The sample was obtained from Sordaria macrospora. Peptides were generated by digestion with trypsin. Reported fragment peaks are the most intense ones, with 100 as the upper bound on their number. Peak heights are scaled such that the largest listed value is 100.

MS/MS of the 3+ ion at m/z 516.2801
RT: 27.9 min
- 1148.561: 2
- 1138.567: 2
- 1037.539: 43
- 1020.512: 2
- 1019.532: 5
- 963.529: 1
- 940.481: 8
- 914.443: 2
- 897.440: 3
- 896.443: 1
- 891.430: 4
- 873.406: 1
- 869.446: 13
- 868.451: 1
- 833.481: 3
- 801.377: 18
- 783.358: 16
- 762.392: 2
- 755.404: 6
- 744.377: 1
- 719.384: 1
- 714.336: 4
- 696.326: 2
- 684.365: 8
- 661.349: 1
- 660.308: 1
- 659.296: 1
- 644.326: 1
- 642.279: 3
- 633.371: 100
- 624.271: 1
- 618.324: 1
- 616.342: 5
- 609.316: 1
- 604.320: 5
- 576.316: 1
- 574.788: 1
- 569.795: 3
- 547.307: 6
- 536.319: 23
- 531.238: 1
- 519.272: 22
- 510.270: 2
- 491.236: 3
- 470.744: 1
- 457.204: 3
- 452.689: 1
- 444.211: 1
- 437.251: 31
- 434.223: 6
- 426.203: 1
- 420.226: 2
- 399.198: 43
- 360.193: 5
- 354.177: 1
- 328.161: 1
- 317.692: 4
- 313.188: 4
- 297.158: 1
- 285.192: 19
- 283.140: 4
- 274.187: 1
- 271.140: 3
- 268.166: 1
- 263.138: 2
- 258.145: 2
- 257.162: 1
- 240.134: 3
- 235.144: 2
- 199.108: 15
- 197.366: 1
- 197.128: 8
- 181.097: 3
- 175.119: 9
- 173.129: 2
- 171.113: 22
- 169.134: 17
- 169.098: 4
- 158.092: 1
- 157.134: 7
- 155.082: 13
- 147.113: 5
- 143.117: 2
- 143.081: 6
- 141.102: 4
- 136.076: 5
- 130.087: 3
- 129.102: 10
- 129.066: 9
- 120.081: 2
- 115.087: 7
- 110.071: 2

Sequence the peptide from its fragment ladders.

The precursor at m/z 516.2801, charge 3+, has a neutral mass of 1545.818 Da.

Reading the y ions from the C-terminus, with water plus a proton (19.018) as the start:
y1 175.119: +156.101 = R
y2 274.187: +99.068 = V
y3 437.251: +163.064 = Y
y4 536.319: +99.068 = V
y5 633.371: +97.052 = P
y7 833.481: +200.110 = possibly L/I + S, or T + V (order not shown)
From the last y ion up to MH+: 713.34 = a gap (residues unknown)

b series | from N-terminus | start H+ (1.007):
b2 143.081: +142.074 = perhaps A + A
b3 271.140: +128.059 = Q
b4 328.161: +57.021 = G
b5 457.204: +129.043 = E
b7 714.336: +257.132 = possibly A + W, or E + K, or R + T (order not shown)
b8 801.377: +87.041 = S

The complement of y 633.371 lies 113.09 from b 801.377: L/I

These steps get as far as [gap 142.074]QGE[gap 257.132]SLPVYVR, leaving the gaps open. I and L are not distinguished.

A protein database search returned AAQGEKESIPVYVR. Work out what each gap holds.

- AA: calculated 142.074, observed 142.074
- KE: calculated 257.138, observed 257.132
Total: 1545.815 Da calculated, 1545.818 Da from the precursor.

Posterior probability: 0.99
Fragment assignments: 175.119 -> y1, 274.187 -> y2, 437.251 -> y3, 536.319 -> y4, 633.371 -> y5, 833.481 -> y7, 143.081 -> b2, 271.140 -> b3, 328.161 -> b4, 457.204 -> b5, 714.336 -> b7, 801.377 -> b8, 158.092 -> y1-NH3, 257.162 -> y2-NH3, 420.226 -> y3-NH3, 616.342 -> y5-NH3, 696.326 -> b7-H2O, 783.358 -> b8-H2O, 896.443 -> b9-H2O, 897.440 -> b9-NH3, 115.087 -> a2, 510.270 -> precursor-H2O 3+, 360.193 -> PVY internal, 444.211 -> GEKE internal, 136.076 -> imm(Y)
Another precursor seems to contribute: AGAIPTPANAHLGTEK/3 at m/z 516.61, with 129.066 -> b2, 147.113 -> y1, 313.188 -> b4, 434.223 -> y4, 547.307 -> y5, 684.365 -> y6, 755.404 -> y7, 869.446 -> y8, 940.481 -> y9, 1037.539 -> y10